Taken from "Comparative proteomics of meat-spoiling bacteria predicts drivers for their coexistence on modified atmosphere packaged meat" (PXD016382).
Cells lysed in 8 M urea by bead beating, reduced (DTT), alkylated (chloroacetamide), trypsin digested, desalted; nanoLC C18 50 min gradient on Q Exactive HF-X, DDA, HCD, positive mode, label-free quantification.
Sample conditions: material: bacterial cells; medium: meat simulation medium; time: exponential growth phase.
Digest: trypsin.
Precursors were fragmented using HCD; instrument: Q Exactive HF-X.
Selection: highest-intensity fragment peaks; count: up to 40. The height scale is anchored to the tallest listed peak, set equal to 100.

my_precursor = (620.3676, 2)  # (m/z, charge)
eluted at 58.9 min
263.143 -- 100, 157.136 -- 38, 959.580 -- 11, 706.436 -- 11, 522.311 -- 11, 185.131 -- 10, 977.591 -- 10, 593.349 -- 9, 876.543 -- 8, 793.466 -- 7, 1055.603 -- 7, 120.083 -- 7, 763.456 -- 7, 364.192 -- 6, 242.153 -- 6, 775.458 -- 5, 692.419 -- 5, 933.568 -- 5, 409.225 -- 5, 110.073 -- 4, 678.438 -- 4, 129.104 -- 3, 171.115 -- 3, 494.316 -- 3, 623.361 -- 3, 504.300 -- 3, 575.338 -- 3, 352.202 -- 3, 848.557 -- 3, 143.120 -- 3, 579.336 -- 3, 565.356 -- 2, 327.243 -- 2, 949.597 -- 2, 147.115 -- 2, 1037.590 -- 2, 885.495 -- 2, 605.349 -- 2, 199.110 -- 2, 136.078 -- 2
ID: AIGITHIGLTPF (high, 99%)
PTMs: none | Calculated monoisotopic mass: 1238.7023 Da | Precursor error: +14.8 ppm | Bonds covered: 8 of 11 | Precursor neutral mass: 1238.721 Da | Termini: one end was not made by the enzyme | Stretches of unproven order: A1-I2, T5-H6, P11-F12
Explained peaks:
H immonium: 110.073
F immonium: 120.083
IG-CO internal: 143.120
a2: 157.136
IG internal: 171.115
b2: 185.131
TP internal: 199.110
b3: 242.153
y2: 263.143
ITH internal: 352.202
y3: 364.192
GITH internal: 409.225
a6: 565.356
b6-H2O: 575.338
b6: 593.349
a7: 678.438
b7: 706.436
b8: 763.456
b9: 876.543
y8: 885.495
a10: 949.597
b10-H2O: 959.580
b10: 977.591
y10-H2O: 1037.590
y10: 1055.603